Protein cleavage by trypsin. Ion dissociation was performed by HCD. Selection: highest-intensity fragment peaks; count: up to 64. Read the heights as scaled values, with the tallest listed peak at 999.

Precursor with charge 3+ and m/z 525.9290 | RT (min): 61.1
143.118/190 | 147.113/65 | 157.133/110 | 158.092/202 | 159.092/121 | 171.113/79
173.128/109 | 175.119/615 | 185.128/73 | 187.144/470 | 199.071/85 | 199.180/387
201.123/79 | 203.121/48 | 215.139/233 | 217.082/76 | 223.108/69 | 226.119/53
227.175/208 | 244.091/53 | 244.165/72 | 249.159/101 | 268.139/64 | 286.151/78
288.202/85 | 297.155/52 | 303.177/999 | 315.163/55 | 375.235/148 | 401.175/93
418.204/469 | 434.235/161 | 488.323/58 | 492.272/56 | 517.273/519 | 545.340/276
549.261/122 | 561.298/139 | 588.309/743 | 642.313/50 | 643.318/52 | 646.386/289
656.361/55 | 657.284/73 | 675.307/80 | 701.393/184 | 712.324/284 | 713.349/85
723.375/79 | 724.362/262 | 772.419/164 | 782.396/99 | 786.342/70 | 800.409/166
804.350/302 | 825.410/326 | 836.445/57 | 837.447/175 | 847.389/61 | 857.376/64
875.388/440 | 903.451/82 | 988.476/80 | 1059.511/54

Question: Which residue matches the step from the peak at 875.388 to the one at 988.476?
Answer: The interval measures 113.088 and matches leucine or isoleucine (L/I), residue mass 113.084.

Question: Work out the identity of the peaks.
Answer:
175.119  y1 +R
303.177  y3 +GA
418.204  y4 +D
517.273  y5 +V
588.309  y6 +A
701.393  y7 +L
315.163  b3 +KGE
675.307  b6 +SWS
804.350  b7 +E
875.388  b8 +A
988.476  b9 +L
1059.511  b10 +A
158.092  y1-NH3
286.151  y3-NH3
401.175  y4-NH3
297.155  b3-H2O
786.342  b7-H2O
857.376  b8-H2O
847.389  a8
143.118  int. AV-CO
157.133  int. AL-CO
171.113  int. AV
185.128  int. AL
199.071  int. ES-H2O
217.082  int. ES
244.091  int. DGA
159.092  immonium W

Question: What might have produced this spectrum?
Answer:
1. KGESWSEALAVDGAR - secure

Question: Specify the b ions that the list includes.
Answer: b3, b6, b7, b8, b9 and b10.

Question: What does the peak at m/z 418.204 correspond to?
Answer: Peak at m/z 418.204, assigned y4: the last 4 residues (DGAR), charge 1+.